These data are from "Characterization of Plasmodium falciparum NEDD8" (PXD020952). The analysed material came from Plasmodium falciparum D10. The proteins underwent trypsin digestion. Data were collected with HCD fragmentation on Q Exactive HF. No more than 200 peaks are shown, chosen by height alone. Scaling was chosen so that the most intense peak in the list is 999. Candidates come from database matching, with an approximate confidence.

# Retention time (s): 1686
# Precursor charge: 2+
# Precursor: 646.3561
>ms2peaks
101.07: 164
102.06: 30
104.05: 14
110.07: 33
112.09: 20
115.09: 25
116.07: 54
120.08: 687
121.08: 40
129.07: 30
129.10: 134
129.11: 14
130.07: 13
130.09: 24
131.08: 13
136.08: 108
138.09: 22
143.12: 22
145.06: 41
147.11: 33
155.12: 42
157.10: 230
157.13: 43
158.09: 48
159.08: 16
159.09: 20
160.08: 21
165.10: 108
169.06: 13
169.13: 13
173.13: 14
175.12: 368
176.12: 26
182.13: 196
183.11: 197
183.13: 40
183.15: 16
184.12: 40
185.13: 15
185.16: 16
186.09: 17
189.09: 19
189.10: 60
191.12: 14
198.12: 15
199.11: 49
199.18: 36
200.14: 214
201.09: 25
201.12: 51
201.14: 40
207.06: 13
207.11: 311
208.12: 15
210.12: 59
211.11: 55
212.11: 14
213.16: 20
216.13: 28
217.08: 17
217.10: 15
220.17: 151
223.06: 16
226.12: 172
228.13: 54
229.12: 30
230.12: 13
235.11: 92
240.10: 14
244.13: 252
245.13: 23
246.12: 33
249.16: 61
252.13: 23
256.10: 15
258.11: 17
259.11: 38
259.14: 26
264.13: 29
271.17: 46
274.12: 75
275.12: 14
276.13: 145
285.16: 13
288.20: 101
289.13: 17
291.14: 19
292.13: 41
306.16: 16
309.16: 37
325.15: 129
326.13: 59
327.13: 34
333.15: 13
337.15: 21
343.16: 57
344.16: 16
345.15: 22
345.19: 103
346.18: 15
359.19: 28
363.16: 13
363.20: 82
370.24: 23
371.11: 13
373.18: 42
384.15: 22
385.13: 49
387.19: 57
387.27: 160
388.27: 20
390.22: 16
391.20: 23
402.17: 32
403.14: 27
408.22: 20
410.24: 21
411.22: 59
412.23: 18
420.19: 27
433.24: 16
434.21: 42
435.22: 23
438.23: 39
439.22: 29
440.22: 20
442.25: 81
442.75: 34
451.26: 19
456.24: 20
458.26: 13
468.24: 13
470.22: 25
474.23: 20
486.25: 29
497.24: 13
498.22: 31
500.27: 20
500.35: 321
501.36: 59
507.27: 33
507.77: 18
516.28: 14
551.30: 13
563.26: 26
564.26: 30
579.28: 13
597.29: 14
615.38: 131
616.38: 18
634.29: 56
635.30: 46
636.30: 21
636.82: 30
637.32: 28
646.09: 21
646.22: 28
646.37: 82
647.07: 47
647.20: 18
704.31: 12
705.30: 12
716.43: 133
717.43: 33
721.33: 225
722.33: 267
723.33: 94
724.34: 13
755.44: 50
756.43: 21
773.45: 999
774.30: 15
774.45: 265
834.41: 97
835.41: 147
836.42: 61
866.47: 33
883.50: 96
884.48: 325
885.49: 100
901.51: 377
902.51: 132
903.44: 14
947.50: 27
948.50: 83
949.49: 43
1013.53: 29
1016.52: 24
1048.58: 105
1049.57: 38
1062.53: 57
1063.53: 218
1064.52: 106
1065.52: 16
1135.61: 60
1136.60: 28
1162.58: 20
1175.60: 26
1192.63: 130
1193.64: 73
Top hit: VGSFQGTDIVIR
Certainty: 99%
Calculated monoisotopic mass: 1290.6932 Da
Mass error: +3.4 ppm
Bond coverage: 11 of 11
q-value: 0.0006
Taxon: Plasmodium falciparum
Observed mass: 1290.698 Da
Residues the ladder does not order: none
Fragment ions: 101.07: immonium Q; 112.09: immonium R-NH3; 120.08: immonium F; 121.08: immonium F isotope; 129.10: a2; 129.11: immonium R; 131.08: internal GT-CO; 145.06: internal GS; 157.10: b2; 158.09: y1-NH3; 159.08: internal GT; 175.12: y1; 176.12: y1 isotope; 185.16: internal IV-CO; 186.09: internal QG; 189.09: internal TD-CO; 201.12: internal DI-CO; 207.11: internal SF-CO; 208.12: internal SF-CO isotope; 213.16: internal IV; 216.13: a3; 217.08: internal TD; 226.12: b3-H2O; 229.12: internal DI; 235.11: internal SF; 244.13: b3; 245.13: b3 isotope; 271.17: y2-NH3; 274.12: internal GSF-H2O; 276.13: internal FQ; 288.20: y2; 292.13: internal GSF; 363.20: a4; 370.24: y3-NH3; 373.18: b4-H2O; 387.19: internal GTDI; 387.27: y3; 388.27: y3 isotope; 391.20: b4; 420.19: internal GSFQ; 442.25: y8-H2O++; 442.75: y8-H2O++ isotope; 451.26: y8++; 500.35: y4; 501.36: y4 isotope; 516.28: y9-NH3++; 615.38: y5; 616.38: y5 isotope; 716.43: y6; 717.43: y6 isotope; 755.44: y7-H2O; 773.45: y7; 774.45: y7 isotope; 883.50: y8-H2O; 884.48: y8-NH3; 885.49: y8-NH3 isotope; 901.51: y8; 902.51: y8 isotope; 1048.58: y9; 1135.61: y10; 1175.60: y11-NH3; 1192.63: y11; 1193.64: y11 isotope